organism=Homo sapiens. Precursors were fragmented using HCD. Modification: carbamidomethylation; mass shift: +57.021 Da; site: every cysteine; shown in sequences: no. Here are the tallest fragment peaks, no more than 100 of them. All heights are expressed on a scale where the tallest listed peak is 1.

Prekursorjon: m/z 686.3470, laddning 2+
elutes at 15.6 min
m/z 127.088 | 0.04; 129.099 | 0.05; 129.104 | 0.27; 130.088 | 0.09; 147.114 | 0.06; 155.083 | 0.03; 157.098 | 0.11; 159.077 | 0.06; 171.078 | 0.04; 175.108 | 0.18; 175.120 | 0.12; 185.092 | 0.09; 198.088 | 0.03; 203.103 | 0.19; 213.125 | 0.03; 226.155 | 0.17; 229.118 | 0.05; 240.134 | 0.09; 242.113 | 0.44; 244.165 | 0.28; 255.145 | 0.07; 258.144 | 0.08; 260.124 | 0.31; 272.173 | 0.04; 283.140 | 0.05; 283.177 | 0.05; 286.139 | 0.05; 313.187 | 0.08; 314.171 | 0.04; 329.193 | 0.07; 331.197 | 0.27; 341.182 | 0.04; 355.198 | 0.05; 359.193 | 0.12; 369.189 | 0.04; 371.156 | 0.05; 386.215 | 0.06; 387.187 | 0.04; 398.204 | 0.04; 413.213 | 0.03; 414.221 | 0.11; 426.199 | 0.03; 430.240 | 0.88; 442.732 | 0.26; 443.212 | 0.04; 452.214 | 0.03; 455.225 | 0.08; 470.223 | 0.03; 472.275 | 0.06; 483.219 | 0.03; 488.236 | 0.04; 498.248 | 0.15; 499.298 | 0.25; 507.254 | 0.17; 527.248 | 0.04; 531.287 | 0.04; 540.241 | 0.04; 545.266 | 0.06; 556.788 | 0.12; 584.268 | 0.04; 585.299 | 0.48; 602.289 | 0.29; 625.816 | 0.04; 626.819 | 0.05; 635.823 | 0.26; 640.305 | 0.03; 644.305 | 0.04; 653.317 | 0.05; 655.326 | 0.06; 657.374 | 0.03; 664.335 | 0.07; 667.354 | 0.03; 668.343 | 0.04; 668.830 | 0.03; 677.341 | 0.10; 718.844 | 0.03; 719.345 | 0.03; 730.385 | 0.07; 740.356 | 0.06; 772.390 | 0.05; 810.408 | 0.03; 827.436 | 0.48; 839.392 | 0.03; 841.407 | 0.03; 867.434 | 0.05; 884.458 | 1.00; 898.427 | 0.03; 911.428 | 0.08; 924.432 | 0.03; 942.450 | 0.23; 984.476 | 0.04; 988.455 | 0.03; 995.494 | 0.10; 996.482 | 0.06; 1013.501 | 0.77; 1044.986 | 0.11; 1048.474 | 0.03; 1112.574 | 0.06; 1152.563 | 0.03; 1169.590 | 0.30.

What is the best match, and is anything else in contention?
TTGVEGPKGDTGPR (99%)

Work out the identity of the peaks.
175.120 y1, 272.173 y2, 329.193 y3, 430.240 y4, 602.289 y6, 730.385 y7, 884.458 y9, 442.732 y9++, 1013.501 y10, 507.254 y10++, 1112.574 y11, 556.788 y11++, 1169.590 y12, 585.299 y12++, 635.823 y13++, 203.103 b2, 260.124 b3, 359.193 b4, 488.236 b5, 414.221 b9++, 942.450 b10, 255.145 y2-NH3, 413.213 y4-NH3, 867.434 y9-NH3, 995.494 y10-H2O, 996.482 y10-NH3, 498.248 y10-H2O++, 1152.563 y12-NH3, 626.819 y13-H2O++, 185.092 b2-H2O, 242.113 b3-H2O, 341.182 b4-H2O, 470.223 b5-H2O, 527.248 b6-H2O, 175.108 a2, 331.197 a4, 677.341 parent-H2O++, 127.088 internal GP-CO, 129.104 internal GV-CO, 155.083 internal GP, 157.098 internal GV, 159.077 internal TG, 226.155 internal PK, 229.118 internal VE, 240.134 internal TGV-H2O, 258.144 internal TGV, 283.177 internal GPK, 286.139 internal GVE, 371.156 internal DTGP, 387.187 internal TGVE, 398.204 internal PKGD

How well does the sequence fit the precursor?
Calculation gives m/z 686.3468, hence an error of +0.3 ppm.